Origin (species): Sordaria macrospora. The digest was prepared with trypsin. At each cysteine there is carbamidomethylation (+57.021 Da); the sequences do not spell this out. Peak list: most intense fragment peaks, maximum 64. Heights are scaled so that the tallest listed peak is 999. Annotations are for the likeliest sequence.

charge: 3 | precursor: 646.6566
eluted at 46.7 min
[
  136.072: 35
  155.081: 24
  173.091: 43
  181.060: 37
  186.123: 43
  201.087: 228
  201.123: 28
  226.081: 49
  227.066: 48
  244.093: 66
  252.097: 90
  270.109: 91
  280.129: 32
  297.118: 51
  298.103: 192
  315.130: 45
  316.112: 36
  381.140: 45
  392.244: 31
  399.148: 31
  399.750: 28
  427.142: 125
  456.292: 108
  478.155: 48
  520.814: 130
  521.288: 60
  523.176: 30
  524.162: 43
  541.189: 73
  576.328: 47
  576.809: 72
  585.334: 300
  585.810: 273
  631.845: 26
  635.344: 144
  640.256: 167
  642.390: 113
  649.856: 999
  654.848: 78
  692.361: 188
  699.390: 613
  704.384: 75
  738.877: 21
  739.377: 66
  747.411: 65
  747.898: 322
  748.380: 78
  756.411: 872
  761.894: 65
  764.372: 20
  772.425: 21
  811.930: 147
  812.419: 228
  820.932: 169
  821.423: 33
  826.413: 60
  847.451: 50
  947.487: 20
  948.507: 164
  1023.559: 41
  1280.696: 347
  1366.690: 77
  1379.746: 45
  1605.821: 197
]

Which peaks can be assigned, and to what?
642.39 y5, 399.75 y6++, 456.29 y7++, 520.81 y8++, 585.33 y9++, 649.86 y10++, 699.39 y11++, 756.41 y12++, 820.93 y13++, 227.07 b2, 298.10 b3, 427.14 b4, 541.19 b5, 640.26 b6, 576.33 y9-H2O++, 1280.70 y10-H2O, 747.41 y12-H2O++, 747.90 y12-NH3++, 811.93 y13-H2O++, 812.42 y13-NH3++, 847.45 y14-H2O++, 523.18 b5-H2O, 524.16 b5-NH3, 270.11 a3, 399.15 a4, 173.09 AE-CO internal, 201.09 AE internal, 226.08 EN-H2O internal, 244.09 EN internal, 297.12 AEN-H2O internal, 315.13 AEN internal, 316.11 DAE internal

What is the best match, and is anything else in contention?
1) (-17.03)-QDAENVEEELRPLREK, 0.99

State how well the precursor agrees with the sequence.
Theoretical m/z 646.6570; mass error -0.5 ppm.